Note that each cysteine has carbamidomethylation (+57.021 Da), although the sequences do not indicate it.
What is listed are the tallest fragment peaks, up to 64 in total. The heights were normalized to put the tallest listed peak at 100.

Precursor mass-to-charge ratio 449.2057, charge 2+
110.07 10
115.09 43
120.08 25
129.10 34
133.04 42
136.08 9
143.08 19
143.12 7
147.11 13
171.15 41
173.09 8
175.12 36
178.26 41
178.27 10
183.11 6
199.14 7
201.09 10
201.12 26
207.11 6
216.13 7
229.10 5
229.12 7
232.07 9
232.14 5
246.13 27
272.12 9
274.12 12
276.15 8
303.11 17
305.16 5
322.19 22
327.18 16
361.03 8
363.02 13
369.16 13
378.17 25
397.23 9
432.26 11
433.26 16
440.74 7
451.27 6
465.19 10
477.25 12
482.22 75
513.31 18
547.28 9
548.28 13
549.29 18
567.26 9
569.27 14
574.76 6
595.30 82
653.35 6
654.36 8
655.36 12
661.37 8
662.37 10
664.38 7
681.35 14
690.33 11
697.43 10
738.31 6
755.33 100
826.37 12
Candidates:
* AACLCFR, probability 0.99
Chemical formula: C37H60N12O10S2 | Monoisotopic mass: 896.3997 Da | Precursor mass error: -3.2 ppm | Backbone bonds with an ion: 6 of 6 | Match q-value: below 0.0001 | Neutral mass: 896.397 Da | Order taken from the database: none
Annotation:
mz,ion
115.09,a2
120.08,imm. F
133.04,imm. C(cam)
143.08,b2
175.12,y1
232.07,AC internal
246.13,CL-CO internal
274.12,CL internal
303.11,b3
305.16,y2-NH3
322.19,y2
378.17,y5++
465.19,y3-NH3
482.22,y3
595.30,y4
738.31,y5-NH3
755.33,y5
826.37,y6

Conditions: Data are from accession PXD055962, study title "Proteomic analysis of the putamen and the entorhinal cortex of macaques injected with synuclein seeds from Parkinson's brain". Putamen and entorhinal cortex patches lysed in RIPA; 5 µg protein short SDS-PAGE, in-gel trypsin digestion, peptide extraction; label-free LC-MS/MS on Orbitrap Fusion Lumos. The sample: organism: Papio (baboon). The peptides come from proteins digested with trypsin. Spectra were acquired by HCD fragmentation; the instrument was Orbitrap Fusion Lumos.